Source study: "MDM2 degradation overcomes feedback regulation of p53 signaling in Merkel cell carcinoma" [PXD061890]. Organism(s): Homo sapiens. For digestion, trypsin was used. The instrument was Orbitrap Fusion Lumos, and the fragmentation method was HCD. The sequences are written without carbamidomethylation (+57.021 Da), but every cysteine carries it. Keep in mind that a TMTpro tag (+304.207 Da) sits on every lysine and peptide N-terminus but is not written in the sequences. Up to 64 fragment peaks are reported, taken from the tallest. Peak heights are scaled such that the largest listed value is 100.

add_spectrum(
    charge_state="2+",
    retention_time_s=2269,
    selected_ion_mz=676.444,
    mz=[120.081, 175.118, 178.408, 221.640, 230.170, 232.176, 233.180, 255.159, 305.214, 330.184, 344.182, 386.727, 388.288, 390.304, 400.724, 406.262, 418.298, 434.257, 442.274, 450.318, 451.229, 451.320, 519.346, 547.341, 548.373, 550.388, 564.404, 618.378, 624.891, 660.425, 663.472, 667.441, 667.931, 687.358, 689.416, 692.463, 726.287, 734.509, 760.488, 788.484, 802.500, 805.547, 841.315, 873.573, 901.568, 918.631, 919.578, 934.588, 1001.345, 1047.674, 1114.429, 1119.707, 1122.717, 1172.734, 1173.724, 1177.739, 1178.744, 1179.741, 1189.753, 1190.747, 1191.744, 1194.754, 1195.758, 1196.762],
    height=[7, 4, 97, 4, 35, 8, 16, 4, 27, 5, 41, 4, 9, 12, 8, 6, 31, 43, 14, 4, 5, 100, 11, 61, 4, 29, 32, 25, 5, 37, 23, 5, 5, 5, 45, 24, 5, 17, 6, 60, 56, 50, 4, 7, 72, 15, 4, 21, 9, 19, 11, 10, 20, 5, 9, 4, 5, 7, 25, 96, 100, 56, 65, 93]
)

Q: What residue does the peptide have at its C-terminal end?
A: Lysine (K)

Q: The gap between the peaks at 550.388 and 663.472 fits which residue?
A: Subtraction gives 113.084, which matches the residue mass of leucine or isoleucine (L/I) (113.084).

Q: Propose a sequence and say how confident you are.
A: LEAALVK (prob. 0.99)

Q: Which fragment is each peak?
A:
  305.214 intact tag
  390.304 a1
  418.298 b1
  451.320 y1
  519.346 a2
  547.341 b2
  550.388 y2
  618.378 b3
  663.472 y3
  667.441 precursor-H2O^2
  667.931 precursor-NH3^2
  689.416 b4
  734.509 y4
  802.500 b5
  805.547 y5
  873.573 a6
  901.568 b6
  934.588 y6

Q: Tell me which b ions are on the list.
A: b1, b2, b3, b4, b5 and b6.

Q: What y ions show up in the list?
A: y1, y2, y3, y4, y5 and y6.

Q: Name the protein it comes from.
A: Serine/arginine repetitive matrix protein 2 (SRRM2, Q9UQ35), residues 45 to 51.